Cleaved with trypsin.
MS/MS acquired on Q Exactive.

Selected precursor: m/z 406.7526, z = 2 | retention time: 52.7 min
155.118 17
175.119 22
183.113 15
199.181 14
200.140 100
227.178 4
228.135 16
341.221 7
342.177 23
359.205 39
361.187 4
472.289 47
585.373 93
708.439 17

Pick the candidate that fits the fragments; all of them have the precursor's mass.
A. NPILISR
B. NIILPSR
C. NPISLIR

Candidate B.

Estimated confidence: good
Annotation: 175.119 [y1] | 199.181 [int(II-CO)] | 200.140 [a2] | 227.178 [int(II)] | 228.135 [b2] | 341.221 [b3] | 342.177 [y3-NH3] | 359.205 [y3] | 472.289 [y4] | 585.373 [y5]